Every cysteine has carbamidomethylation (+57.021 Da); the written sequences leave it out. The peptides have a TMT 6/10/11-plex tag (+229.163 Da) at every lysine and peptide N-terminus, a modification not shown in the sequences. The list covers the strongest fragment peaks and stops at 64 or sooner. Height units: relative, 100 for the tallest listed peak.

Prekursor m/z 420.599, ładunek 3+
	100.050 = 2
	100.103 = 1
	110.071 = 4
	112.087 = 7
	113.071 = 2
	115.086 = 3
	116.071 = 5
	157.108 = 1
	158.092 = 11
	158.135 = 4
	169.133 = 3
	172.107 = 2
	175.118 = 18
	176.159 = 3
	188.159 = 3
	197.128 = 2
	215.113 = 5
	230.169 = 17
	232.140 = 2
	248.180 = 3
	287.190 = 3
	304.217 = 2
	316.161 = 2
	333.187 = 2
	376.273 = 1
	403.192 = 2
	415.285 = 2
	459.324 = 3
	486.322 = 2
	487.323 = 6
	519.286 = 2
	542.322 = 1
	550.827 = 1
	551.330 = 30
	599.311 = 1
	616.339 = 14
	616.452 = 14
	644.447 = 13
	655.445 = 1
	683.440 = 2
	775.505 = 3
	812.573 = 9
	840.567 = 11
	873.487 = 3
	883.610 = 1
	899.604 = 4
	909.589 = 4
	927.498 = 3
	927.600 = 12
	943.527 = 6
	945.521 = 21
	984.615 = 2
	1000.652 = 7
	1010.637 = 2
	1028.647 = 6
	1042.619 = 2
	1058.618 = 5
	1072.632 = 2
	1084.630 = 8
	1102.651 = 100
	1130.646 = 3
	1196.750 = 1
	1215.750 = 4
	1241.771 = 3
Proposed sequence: GKPVSTGR (prob. 99%)
Chemical formula: C49[13C]8H100N14[15N]2O15
Explained intensity: 39%
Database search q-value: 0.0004
Source protein: BTB domain-containing protein (NEMVEDRAFT_v1g202512, A7RUX6)
Position in protein: 202-209
Taxon: Nematostella vectensis
Observed mass: 1258.775 Da
Peak identities: {"112.087": "immonium R-NH3", "157.108": "y1-H2O", "158.092": "y1-NH3", "175.118": "y1", "215.113": "y2-NH3", "230.169": "whole tag", "232.140": "y2", "287.190": "b1", "316.161": "y3-NH3", "333.187": "y3", "403.192": "y4-NH3", "519.286": "y5", "599.311": "y6-NH3", "616.339": "y6", "616.452": "a2", "644.447": "b2", "812.573": "a4", "840.567": "b4", "899.604": "a5", "909.589": "b5-H2O", "927.600": "b5", "1000.652": "a6", "1010.637": "b6-H2O", "1028.647": "b6"}

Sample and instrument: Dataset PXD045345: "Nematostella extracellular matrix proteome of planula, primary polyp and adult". Origin (species): Nematostella vectensis. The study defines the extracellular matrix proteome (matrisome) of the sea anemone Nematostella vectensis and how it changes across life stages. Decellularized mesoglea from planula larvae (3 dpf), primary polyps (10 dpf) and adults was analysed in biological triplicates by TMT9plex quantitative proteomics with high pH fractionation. Enzymatic digestion was performed using trypsin. The experiment used Q Exactive as its mass spectrometer.